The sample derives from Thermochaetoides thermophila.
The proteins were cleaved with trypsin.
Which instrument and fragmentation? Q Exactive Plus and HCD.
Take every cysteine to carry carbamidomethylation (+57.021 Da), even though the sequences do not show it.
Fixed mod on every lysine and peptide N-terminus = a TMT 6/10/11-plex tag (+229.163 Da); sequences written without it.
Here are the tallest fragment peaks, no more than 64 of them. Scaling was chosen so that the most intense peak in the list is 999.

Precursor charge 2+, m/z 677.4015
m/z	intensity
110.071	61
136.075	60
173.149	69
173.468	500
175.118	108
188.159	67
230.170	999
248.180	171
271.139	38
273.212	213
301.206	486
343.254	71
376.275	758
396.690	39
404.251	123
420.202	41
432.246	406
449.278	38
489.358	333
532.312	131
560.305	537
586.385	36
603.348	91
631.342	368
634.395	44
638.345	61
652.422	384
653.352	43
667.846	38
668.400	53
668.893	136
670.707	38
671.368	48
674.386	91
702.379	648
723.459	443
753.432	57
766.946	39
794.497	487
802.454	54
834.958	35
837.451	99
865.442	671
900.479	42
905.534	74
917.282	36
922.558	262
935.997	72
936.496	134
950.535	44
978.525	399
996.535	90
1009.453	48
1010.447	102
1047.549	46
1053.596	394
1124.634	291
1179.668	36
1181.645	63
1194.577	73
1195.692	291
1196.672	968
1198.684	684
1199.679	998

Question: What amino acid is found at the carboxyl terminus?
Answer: K = lysine.

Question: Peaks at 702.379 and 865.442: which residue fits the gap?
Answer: The distance between the peaks is 163.063, which fits the residue mass of tyrosine (Y), 163.063.

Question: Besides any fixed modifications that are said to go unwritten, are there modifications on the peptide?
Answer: No, there is none to report.

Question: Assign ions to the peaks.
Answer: y1+ +K (376.275), y2+ +I (489.358), y3+ +Y (652.422), y4+ +A (723.459), y5+ +A (794.497), y6+ +Q (922.558), y7+ +M (1053.596), b1+ +A (301.206), b2+ +M (432.246), b3+ +Q (560.305), b4+ +A (631.342), b5+ +A (702.379), b6+ +Y (865.442), b7+ +I (978.525), y6-NH3+ (905.534), a1+ (273.212), a2+ (404.251), a3+ (532.312), a4+ (603.348), a5+ (674.386), a6+ (837.451), a7+ (950.535), prec-H2O++ (668.400), prec-NH3++ (668.893), QAA internal (271.139), immonium Y (136.075), intact tag (230.170)

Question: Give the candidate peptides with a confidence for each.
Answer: AMQAAYIK
Match confidence: very high